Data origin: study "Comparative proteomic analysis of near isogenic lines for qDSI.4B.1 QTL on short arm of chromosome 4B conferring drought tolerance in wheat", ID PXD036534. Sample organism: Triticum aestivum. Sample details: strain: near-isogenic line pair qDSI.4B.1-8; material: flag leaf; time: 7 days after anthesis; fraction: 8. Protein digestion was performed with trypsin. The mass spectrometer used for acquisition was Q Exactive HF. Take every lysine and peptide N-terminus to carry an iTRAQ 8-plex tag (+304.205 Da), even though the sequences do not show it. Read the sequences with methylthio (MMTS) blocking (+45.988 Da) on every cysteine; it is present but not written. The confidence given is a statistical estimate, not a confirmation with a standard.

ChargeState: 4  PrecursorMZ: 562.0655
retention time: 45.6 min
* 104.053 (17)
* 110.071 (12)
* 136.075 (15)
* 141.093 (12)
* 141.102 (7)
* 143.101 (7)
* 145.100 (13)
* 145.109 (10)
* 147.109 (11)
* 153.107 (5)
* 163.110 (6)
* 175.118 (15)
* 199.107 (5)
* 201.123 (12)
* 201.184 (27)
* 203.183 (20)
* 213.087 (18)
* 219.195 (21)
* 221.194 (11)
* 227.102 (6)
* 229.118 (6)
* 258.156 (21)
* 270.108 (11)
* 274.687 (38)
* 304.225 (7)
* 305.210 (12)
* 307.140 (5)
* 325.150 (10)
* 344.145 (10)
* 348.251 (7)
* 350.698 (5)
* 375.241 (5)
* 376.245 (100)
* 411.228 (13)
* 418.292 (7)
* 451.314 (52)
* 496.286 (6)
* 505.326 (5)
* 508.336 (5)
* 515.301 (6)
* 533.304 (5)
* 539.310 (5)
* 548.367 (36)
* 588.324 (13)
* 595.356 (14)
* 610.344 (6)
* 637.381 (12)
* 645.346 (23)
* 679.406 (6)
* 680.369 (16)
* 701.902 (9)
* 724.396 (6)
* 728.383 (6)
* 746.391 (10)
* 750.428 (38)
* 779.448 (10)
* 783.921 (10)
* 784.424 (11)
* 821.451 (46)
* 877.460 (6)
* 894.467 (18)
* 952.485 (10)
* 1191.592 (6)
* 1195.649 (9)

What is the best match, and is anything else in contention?
APDGTPEIRPLDMPK
Reliability: near certain, 99%

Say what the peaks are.
b1 = 376.245 | y1 = 451.314 | y2²⁺ = 274.687 | y10²⁺ = 750.428 | y2 = 548.367 | b4 = 645.346 | internal PD = 213.087 | M immonium = 104.053 | b3 = 588.324 | cleaved tag = 305.210 | internal LD-CO = 201.123 | y8²⁺ = 637.381 | internal PDG = 270.108 | b12²⁺ isotope = 784.424 | b12²⁺ = 783.921 | b5 = 746.391 | y9²⁺ = 701.902 | a1 = 348.251 | internal PE = 227.102 | internal LD = 229.118 | y3 = 679.406 | b5-H2O = 728.383 | internal PEIR = 496.286 | internal TP = 199.107

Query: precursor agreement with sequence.
The mass error is -3.1 ppm, as the calculated m/z is 562.0672.

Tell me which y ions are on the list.
y1, y2, y3, y8, y9 and y10.

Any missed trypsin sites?
Zero.